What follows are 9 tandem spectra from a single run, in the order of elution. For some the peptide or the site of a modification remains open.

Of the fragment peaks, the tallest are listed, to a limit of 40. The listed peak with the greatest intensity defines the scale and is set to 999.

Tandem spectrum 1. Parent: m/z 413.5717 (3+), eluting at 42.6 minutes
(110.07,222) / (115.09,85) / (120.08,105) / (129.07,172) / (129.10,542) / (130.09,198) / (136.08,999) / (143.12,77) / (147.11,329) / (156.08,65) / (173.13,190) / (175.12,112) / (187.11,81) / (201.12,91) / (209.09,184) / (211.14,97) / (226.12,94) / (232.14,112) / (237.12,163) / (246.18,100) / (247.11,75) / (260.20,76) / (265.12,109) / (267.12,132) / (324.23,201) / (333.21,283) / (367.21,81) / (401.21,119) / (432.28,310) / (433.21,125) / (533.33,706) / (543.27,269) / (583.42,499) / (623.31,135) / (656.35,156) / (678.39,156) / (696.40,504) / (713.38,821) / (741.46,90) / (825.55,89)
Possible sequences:
  AAAHFVIKPER: very weak, 25%
Fragment annotation: imm H = 110.07; y3 = 401.21; y1 = 175.12; imm F = 120.08; y6 = 741.46; a2 = 115.09

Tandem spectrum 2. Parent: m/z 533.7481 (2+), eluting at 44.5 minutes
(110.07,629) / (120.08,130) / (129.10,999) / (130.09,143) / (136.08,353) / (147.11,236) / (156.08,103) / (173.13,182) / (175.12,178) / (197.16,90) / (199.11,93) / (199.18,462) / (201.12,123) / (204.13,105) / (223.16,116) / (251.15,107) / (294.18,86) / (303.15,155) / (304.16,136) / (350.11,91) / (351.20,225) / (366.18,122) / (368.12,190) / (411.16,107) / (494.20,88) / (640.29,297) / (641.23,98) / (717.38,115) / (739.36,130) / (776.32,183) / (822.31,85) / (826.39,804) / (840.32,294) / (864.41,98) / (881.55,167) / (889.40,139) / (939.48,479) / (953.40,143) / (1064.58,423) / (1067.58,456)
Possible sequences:
  IIGDHTTM[Oxidation]Y: weak, 60%
Fragment annotation: imm H = 110.07; a2 = 199.18; imm Y = 136.08; y7 = 840.32; y7-CH4SO = 776.32; y8 = 953.40; y8-CH4SO = 889.40; internal-GDHT = 411.16; y7-H2O = 822.31

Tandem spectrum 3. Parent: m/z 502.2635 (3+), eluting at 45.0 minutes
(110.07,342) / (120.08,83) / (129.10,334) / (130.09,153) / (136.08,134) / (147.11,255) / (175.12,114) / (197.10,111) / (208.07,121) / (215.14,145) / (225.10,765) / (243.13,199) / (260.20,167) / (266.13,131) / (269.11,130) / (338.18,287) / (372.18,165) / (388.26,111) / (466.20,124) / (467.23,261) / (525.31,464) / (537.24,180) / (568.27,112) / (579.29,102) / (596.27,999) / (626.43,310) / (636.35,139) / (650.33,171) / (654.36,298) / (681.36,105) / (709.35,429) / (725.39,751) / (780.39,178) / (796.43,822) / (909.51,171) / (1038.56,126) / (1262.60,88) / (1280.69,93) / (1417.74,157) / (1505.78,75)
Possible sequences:
  SHIEEIAAEHQLK: very strong, 99%
Fragment annotation: b5 = 596.27; y7 = 796.43; b2 = 225.10; y6 = 725.39; y4 = 525.31; b6 = 709.35; imm H = 110.07; y1-H2O = 129.10; y5 = 654.36; b3 = 338.18; b4 = 467.23; y1 = 147.11; internal-IE = 243.13; b7 = 780.39; y8 = 909.51; y2 = 260.20; internal-IEE = 372.18; y12 = 1417.74; y1-NH3 = 130.09; internal-IE-CO = 215.14; y5-H2O = 636.35; internal-HQ = 266.13; y9 = 1038.56; internal-AEHQ = 466.20; a5 = 568.27; y3 = 388.26; a2 = 197.10; a6 = 681.36; y11 = 1280.69

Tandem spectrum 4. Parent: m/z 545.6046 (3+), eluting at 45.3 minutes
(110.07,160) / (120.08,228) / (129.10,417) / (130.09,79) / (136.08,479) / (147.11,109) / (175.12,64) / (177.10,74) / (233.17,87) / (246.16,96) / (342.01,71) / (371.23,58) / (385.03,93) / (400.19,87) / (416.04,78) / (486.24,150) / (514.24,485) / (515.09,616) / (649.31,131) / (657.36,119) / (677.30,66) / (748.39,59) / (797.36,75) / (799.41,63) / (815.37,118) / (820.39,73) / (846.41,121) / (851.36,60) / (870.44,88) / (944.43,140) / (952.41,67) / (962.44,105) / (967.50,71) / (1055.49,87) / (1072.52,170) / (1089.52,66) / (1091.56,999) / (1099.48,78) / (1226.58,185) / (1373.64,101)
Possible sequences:
  LFFHETRPDSEQK with an M+1 precursor: strong, 85%
Fragment annotation: y1-H2O = 129.10; imm F = 120.08; y10 = 1226.58; imm H = 110.07; y1 = 147.11; y11 = 1373.64; a2 = 233.17; y1-NH3 = 130.09; y9 = 1089.52

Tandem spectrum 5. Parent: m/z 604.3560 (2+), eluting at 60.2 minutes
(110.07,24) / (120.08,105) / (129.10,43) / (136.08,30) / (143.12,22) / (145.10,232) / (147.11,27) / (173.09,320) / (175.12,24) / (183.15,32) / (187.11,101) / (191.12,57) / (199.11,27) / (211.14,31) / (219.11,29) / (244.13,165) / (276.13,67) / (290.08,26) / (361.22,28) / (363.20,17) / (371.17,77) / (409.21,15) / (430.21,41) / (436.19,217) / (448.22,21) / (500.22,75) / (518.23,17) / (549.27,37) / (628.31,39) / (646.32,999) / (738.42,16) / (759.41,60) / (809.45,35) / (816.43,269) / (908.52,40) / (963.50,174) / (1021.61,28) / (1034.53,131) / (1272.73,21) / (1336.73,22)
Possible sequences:
  LGGDKPAGLVLPA: weak, 55%
Fragment annotation: y2 = 187.11; b10 = 908.52; b9 = 809.45; b11 = 1021.61; a2 = 143.12

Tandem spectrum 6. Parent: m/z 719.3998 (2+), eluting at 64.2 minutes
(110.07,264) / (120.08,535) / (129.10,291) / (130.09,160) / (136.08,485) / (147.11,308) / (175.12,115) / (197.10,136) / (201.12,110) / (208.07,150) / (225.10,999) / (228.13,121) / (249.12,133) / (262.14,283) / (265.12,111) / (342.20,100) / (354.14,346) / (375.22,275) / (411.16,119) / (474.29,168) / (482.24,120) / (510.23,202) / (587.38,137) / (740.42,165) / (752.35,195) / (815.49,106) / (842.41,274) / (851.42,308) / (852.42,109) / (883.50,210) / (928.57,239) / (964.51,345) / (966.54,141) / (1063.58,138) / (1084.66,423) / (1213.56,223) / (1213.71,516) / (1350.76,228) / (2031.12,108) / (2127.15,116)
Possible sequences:
  SHEGVLEVLVLDK: very strong, 99%
Fragment annotation: b2 = 225.10; y11 = 1213.71; y10 = 1084.66; b3 = 354.14; b9 = 964.51; b8 = 851.42; y1 = 147.11; y1-H2O = 129.10; y2 = 262.14; y3 = 375.22; imm H = 110.07; y8 = 928.57; y12 = 1350.76; b5 = 510.23; b7 = 752.35; y4 = 474.29; y1-NH3 = 130.09; b10 = 1063.58; y5 = 587.38; a2 = 197.10; a5 = 482.24; b4 = 411.16; y7 = 815.49; internal-VLE = 342.20

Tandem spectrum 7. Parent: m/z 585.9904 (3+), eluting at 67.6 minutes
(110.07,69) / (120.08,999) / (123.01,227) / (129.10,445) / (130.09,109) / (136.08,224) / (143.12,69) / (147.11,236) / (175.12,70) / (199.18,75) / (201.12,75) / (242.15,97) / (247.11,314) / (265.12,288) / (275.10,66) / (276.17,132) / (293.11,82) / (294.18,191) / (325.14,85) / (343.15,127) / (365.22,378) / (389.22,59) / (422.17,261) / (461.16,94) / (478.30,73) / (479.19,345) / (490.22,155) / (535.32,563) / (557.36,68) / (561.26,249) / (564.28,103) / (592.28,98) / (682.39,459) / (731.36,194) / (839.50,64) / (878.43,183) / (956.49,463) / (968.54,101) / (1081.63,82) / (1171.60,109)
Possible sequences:
  STLSSAQIETIIHDIK: moderate, 80%
Fragment annotation: y1-H2O = 129.10; y1 = 147.11; y1-NH3 = 130.09; y8 = 968.54; y9 = 1081.63; imm H = 110.07; y7 = 839.50

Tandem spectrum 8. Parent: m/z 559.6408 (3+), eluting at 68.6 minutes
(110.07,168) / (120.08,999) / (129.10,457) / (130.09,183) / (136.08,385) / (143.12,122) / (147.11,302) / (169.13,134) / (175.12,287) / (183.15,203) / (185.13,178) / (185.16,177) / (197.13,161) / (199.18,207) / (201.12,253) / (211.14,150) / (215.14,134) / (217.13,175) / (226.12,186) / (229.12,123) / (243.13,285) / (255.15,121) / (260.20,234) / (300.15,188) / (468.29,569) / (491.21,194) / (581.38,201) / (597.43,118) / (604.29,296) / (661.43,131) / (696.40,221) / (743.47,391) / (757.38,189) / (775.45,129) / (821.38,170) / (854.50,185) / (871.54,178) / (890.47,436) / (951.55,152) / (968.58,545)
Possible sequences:
  ENPVQLEGIDLPVPR with an M+1 precursor: strong, 85%
Fragment annotation: y4 = 468.29; y1 = 175.12; y6 = 696.40; y5 = 581.38; y2-NH3 = 255.15

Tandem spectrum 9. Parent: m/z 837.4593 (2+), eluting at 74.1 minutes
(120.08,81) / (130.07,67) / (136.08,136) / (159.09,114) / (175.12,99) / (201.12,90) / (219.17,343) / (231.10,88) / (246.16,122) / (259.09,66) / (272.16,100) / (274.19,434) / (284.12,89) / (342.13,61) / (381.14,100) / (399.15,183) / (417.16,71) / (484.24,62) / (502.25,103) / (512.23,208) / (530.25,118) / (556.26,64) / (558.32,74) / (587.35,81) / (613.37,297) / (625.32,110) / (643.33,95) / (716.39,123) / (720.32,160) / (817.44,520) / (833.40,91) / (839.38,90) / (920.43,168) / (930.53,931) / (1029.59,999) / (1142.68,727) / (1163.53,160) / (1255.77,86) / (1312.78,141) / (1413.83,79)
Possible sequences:
  EETGLLVITEVVDVR with an M+2 precursor: strong, 90%
Fragment annotation: y9 = 1029.59; y8 = 930.53; y10 = 1142.68; y7 = 817.44; y2 = 274.19; b5-H2O = 512.23; b4-H2O = 399.15; y12 = 1312.78; y6 = 716.39; b5 = 530.25; b6-H2O = 625.32; a5 = 502.25; internal-TGL = 272.16; y1 = 175.12; b6 = 643.33; a2 = 231.10; y11 = 1255.77; y5 = 587.35; y13 = 1413.83; b4 = 417.16; b2 = 259.09; b3-H2O = 342.13

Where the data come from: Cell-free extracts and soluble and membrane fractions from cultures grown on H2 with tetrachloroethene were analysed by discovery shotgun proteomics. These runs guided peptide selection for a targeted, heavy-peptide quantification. Sonication lysis, ultracentrifugation into soluble and membrane fractions, RapiGest, reduction/alkylation, Trypsin/LysC digestion, C18 stage tip; nanoLC C18 150 min gradient on Orbitrap Exploris 480, DDA top10 HCD. Proteolysis was carried out with trypsin. The peptides were measured on Orbitrap Exploris 480.